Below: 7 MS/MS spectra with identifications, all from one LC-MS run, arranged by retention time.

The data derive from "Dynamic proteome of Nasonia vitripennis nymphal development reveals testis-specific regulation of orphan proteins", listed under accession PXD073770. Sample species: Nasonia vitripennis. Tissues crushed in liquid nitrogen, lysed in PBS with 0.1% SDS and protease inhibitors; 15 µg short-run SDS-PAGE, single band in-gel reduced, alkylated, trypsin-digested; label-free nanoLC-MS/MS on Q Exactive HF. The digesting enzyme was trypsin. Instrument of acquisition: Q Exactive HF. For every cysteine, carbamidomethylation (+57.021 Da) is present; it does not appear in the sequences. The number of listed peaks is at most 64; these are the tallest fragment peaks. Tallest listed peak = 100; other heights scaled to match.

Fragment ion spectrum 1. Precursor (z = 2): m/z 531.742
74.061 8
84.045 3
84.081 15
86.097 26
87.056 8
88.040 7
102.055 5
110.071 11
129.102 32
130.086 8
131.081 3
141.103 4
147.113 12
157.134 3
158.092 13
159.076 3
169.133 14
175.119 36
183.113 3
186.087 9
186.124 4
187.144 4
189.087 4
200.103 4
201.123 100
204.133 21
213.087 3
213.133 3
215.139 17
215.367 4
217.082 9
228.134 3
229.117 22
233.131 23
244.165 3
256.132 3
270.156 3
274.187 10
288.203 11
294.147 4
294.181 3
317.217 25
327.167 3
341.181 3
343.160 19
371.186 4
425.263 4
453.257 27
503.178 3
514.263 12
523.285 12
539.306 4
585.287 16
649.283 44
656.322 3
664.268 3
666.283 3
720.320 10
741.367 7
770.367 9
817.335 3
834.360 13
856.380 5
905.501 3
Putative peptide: DINAPEEM[+15.9949]K, probability 99%
Ions assigned: 201.12: a2; 649.28: y5; 129.10: y1-H2O; 86.10: imm. L/I; 229.12: b2; 343.16: b3; 585.29: y5-CH4SO; 84.08: imm. K-NH3; 834.36: y7; 147.11: y1; 720.32: y6; 770.37: y7-CH4SO; 130.09: y1-NH3; 87.06: imm. N; 88.04: a1; 102.06: imm. E; 294.15: y2; 84.05: imm. E-H2O; 817.34: y7-NH3; 503.18: PEEM[+15.9949] internal; 656.32: y6-CH4SO

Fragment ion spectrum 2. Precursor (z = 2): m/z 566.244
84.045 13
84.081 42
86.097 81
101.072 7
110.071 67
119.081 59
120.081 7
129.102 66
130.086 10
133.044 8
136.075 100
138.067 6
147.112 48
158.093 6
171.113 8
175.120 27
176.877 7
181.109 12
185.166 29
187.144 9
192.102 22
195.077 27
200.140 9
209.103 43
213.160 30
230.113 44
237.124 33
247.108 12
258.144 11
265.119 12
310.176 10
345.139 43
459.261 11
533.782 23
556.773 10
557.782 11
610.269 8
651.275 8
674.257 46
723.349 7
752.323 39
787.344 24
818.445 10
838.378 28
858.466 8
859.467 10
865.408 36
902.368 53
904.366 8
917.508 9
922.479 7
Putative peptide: TQDLGCM[+15.9949]YK, probability 99%
Ions assigned: 136.08: imm. Y; 86.10: imm. L/I; 129.10: y1-H2O; 902.37: y7; 147.11: y1; 674.26: y5; 230.11: b2; 345.14: b3; 84.08: imm. K-NH3; 838.38: y7-CH4SO; 787.34: y6; 84.05: imm. Q-NH3; 130.09: y1-NH3; 310.18: y2; 133.04: imm. C(cam); 723.35: y6-CH4SO; 101.07: imm. Q

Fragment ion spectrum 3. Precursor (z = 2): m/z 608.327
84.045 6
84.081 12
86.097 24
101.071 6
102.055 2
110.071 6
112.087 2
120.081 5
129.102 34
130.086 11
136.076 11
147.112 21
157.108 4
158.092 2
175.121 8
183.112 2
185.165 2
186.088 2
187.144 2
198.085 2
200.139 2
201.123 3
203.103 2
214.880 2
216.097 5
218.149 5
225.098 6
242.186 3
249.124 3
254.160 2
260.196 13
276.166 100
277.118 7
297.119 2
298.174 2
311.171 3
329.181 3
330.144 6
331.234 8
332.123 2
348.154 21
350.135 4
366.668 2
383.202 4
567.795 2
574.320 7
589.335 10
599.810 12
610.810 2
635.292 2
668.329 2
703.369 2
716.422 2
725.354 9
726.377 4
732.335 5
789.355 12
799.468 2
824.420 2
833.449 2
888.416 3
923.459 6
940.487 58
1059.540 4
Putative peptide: RPEPVFVDTR, probability 99%
Ions assigned: 276.17: y2; 940.49: b8; 599.81: precursor-NH3^2; 175.12: y1; 923.46: b8-NH3; 84.05: imm. E-H2O; 120.08: imm. F; 383.20: b3; 1059.54: y9; 157.11: y1-H2O; 102.06: imm. E; 833.45: y7; 112.09: imm. R-NH3; 158.09: y1-NH3; 254.16: b2
Probably co-isolated: QSLVGPPESM[+15.9949]R, 2+, precursor 608.80. Ions: 216.10: b2; 329.18: b3; 732.34: y6; 789.36: y7; 888.42: y8

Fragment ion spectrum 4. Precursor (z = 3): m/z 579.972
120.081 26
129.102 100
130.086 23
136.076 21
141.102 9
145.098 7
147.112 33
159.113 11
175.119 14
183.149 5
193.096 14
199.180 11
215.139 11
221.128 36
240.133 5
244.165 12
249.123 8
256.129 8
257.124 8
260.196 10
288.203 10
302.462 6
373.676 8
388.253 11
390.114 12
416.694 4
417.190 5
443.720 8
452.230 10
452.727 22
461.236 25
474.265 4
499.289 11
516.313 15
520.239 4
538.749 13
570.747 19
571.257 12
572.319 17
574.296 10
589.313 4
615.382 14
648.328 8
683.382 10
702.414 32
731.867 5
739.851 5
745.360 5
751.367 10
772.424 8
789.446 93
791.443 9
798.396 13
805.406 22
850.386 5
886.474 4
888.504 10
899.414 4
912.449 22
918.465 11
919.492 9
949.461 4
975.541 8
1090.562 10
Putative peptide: KFDEKDSVSSVQQLK, probability 99%
Ions assigned: 129.10: y1-H2O; 789.45: y7; 147.11: y1; 702.41: y6; 120.08: imm. F; 130.09: y1-NH3; 805.41: y14^2; 516.31: y4; 615.38: y5; 499.29: y4-NH3; 388.25: y3; 1090.56: y10; 574.30: precursor-NH3^3; 260.20: y2; 888.50: y8; 772.42: y7-NH3; 648.33: b5; 975.54: y9; 257.12: QQ internal; 373.68: b6-NH3^2; 739.85: b13^2; 850.39: b7; 731.87: y13^2; 417.19: b7-NH3^2; 745.36: b6-H2O; 416.69: b7-H2O^2; 520.24: b4; 949.46: b8

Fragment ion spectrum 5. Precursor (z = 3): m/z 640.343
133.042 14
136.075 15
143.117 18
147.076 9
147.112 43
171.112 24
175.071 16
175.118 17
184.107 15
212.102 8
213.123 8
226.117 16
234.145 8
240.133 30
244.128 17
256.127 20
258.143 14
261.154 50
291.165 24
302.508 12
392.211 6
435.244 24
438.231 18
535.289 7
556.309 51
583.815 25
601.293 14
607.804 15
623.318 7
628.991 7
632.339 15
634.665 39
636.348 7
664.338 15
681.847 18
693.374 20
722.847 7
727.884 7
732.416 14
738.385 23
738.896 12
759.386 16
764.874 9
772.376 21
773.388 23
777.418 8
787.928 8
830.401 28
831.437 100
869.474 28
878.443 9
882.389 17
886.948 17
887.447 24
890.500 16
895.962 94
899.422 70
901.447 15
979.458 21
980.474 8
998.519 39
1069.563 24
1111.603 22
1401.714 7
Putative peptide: KESVLQVRPAYNCINK, probability 99%
Ions assigned: 831.44: y14^2; 895.96: y15^2; 261.15: y2; 147.11: y1; 634.67: precursor-NH3^3; 240.13: b2-H2O; 887.45: y15-NH3^2; 738.39: y12^2; 773.39: b13^2; 979.46: y8; 693.37: b12^2; 681.85: y11^2; 886.95: b15^2; 244.13: y2-NH3; 136.08: imm. Y; 133.04: imm. C(cam); 258.14: b2; 878.44: b15-NH3^2; 764.87: b13-NH3^2; 787.93: y13^2; 636.35: b11^2

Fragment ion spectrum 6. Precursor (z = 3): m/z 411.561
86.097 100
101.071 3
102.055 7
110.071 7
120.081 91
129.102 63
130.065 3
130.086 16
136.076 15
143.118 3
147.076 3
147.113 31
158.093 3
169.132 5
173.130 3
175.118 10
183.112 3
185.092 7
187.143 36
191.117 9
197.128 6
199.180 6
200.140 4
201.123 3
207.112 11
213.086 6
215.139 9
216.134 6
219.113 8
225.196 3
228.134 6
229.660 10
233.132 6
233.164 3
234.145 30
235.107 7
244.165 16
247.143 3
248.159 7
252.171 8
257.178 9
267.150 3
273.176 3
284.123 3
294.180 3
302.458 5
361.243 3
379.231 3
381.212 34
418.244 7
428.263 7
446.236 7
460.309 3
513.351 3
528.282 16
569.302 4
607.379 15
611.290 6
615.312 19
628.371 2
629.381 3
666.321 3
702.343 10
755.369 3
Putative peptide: IKAFASSFFSK, probability 99%
Ions assigned: 86.10: imm. L/I; 120.08: imm. F; 129.10: y1-H2O; 381.21: y3; 147.11: y1; 234.15: y2; 615.31: y5; 130.09: y1-NH3; 528.28: y4; 207.11: SF-CO internal; 702.34: y6; 191.12: AF-CO internal; 219.11: AF internal; 418.24: KAFA internal; 235.11: SF internal; 216.13: y2-H2O; 200.14: KA internal; 755.37: y7-H2O

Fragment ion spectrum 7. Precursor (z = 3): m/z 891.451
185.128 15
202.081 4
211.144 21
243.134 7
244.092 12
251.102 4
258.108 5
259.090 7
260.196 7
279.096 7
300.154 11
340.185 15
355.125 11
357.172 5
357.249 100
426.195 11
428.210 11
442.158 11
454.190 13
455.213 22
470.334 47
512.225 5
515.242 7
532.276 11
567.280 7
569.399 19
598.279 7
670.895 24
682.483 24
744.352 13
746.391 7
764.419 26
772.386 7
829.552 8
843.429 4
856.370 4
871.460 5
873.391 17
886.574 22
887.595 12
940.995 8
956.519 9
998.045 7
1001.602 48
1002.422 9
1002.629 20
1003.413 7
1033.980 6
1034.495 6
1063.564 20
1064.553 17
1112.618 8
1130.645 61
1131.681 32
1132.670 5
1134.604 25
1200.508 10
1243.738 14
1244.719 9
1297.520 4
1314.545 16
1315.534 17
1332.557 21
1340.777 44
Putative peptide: ALDQSTQEEESNPLEDGFIVLPLK, probability 99%
Ions assigned: 357.25: y3; 1130.65: y10; 1001.60: y9; 470.33: y4; 1340.78: y12; 682.48: y6; 670.90: y12^2; 886.57: y8; 455.21: PLED internal; 211.14: PL internal; 1332.56: b12; 569.40: y5; 873.39: b8; 1315.53: b12-NH3; 1314.55: b12-H2O; 340.19: PLE internal; 185.13: b2; 1243.74: y11; 744.35: b7; 244.09: DQ internal; 428.21: b4; 300.15: b3; 1200.51: b11-H2O; 829.55: y7; 515.24: b5; 260.20: y2; 598.28: b6-H2O; 243.13: LE internal; 259.09: EE internal; 258.11: QE internal; 856.37: b8-NH3; 202.08: SN internal